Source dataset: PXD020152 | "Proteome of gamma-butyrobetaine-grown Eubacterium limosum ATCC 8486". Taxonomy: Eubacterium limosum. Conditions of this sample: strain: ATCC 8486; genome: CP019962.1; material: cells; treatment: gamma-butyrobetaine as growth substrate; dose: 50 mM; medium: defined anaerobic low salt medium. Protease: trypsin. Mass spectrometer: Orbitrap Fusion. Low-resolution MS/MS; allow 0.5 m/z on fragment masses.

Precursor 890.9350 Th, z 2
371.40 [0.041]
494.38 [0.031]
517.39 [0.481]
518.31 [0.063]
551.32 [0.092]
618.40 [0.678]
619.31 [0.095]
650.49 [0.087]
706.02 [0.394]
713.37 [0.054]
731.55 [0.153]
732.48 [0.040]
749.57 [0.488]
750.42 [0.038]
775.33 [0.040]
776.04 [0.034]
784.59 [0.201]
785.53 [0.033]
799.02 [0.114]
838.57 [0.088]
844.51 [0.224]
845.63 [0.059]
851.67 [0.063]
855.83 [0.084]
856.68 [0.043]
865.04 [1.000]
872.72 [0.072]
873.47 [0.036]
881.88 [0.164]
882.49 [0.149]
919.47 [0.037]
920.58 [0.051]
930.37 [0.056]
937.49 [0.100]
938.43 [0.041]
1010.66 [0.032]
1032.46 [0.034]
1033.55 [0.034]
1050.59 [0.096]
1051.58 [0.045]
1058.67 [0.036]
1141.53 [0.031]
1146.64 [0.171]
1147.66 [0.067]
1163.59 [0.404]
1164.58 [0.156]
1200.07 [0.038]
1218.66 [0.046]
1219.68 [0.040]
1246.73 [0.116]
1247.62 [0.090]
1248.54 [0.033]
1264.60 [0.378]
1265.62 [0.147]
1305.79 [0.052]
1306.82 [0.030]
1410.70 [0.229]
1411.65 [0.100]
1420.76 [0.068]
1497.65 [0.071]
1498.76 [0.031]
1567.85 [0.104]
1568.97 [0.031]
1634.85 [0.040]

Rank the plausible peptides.
NVFDSC[+57.0215]DVLLTPTTAK
Certainty: strong

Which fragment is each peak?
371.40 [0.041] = n/a
494.38 [0.031] = n/a
517.39 [0.481] = y5
518.31 [0.063] = y5 iso1
551.32 [0.092] = n/a
618.40 [0.678] = y6
619.31 [0.095] = y6 iso1
650.49 [0.087] = n/a
706.02 [0.394] = n/a
713.37 [0.054] = n/a
731.55 [0.153] = y7
732.48 [0.040] = y7 iso1
749.57 [0.488] = n/a
750.42 [0.038] = n/a
775.33 [0.040] = n/a
776.04 [0.034] = n/a
784.59 [0.201] = y14 2+
785.53 [0.033] = n/a
799.02 [0.114] = n/a
838.57 [0.088] = b7
844.51 [0.224] = y8
845.63 [0.059] = y8 iso1
851.67 [0.063] = n/a
855.83 [0.084] = n/a
856.68 [0.043] = n/a
865.04 [1.000] = n/a
872.72 [0.072] = n/a
873.47 [0.036] = n/a
881.88 [0.164] = parent-H2O 2+
882.49 [0.149] = n/a
919.47 [0.037] = b8-H2O
920.58 [0.051] = n/a
930.37 [0.056] = n/a
937.49 [0.100] = b8
938.43 [0.041] = b8 iso1
1010.66 [0.032] = n/a
1032.46 [0.034] = b9-H2O
1033.55 [0.034] = n/a
1050.59 [0.096] = b9
1051.58 [0.045] = b9 iso1
1058.67 [0.036] = y10
1141.53 [0.031] = n/a
1146.64 [0.171] = b10-NH3
1147.66 [0.067] = b10-NH3 iso1
1163.59 [0.404] = b10
1164.58 [0.156] = b10 iso1
1200.07 [0.038] = n/a
1218.66 [0.046] = y11
1219.68 [0.040] = y11 iso1
1246.73 [0.116] = b11-H2O
1247.62 [0.090] = n/a
1248.54 [0.033] = n/a
1264.60 [0.378] = b11
1265.62 [0.147] = b11 iso1
1305.79 [0.052] = y12
1306.82 [0.030] = y12 iso1
1410.70 [0.229] = n/a
1411.65 [0.100] = n/a
1420.76 [0.068] = y13
1497.65 [0.071] = n/a
1498.76 [0.031] = n/a
1567.85 [0.104] = y14
1568.97 [0.031] = y14 iso1
1634.85 [0.040] = b15

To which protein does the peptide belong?
Glutamyl-tRNA(Gln) amidotransferase subunit A (gatA, A0AAC9QVC8), residues 391 to 406.